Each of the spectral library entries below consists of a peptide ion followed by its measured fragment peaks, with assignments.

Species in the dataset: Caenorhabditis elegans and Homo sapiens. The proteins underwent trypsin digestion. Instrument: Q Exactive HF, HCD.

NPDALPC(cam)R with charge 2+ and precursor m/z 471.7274
70.066	59	immonium P
72.081	19	?
74.061	5	?
84.045	6	?
84.081	17	?
86.097	37	immonium L/I
87.056	13	a1
101.071	6	?
102.055	8	?
110.072	14	?
120.081	34	?
127.087	11	?
129.103	26	?
130.086	12	?
133.043	5	immonium C(cam)
136.076	12	?
147.113	39	?
152.070	12	?
155.082	34	?
159.113	11	?
165.103	7	?
169.097	5	?
169.134	7	?
175.119	25	y1
183.113	4	?
184.107	8	a2
185.092	9	?
189.087	15	?
195.077	17	b2-NH3
197.129	6	?
200.140	7	?
201.123	5	?
212.103	11	b2
213.088	12	?
216.605	18	?
217.082	8	?
218.150	48	?
226.118	5	?
226.155	9	?
236.140	7	?
244.166	17	?
246.180	5	?
254.150	32	?
280.165	5	?
284.124	13	internal PDA
292.093	8	?
293.077	20	?
294.108	20	?
297.192	17	?
310.104	10	b3-NH3
322.104	5	?
325.186	26	?
341.221	6	?
351.203	5	?
381.139	6	b4-NH3
407.191	6	?
414.706	9	y7^2
415.176	13	y3-NH3
432.202	100	y3
445.702	4	?
454.700	28	?
545.289	13	y4
616.324	38	y5
731.351	31	y6
Confidence: almost certain